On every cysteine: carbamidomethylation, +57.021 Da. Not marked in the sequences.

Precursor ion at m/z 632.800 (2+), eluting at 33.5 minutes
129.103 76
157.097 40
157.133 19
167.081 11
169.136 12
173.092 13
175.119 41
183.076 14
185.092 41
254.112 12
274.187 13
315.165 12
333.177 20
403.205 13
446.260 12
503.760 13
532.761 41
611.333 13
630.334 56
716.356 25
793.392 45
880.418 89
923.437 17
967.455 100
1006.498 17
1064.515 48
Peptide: EAPSSYNLNNR
Probability correct: 0.99
Mods: none
Elemental formula: C52H81N17O20
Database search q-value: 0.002
Measured neutral mass: 1263.585 Da
Specificity: one end was not made by the enzyme
Residues whose order the peaks leave open: E1-A2, N7-L8
Peaks accounted for: [(157.10, "internal PS-CO"), (167.08, "internal PS-H2O"), (173.09, "a2"), (175.12, "y1"), (183.08, "b2-H2O"), (185.09, "internal PS"), (403.21, "y3"), (532.76, "y9++"), (630.33, "y5"), (793.39, "y6"), (880.42, "y7"), (967.46, "y8"), (1064.52, "y9")]

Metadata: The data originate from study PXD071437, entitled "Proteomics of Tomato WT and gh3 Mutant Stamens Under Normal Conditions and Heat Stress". Source organism: Solanum lycopersicum. Proteomes of tomato Micro-Tom wild type and gh3 mutant stamens are compared. Stamens from 10 mm buds were sampled under normal conditions and after 5 days of heat stress. The design tests genotype and heat effects. Recorded for this sample: strain: Micro-Tom; material: stamens from 10 mm floral buds. Proteins were cut into peptides with trypsin. Note that the instrument was Q Exactive.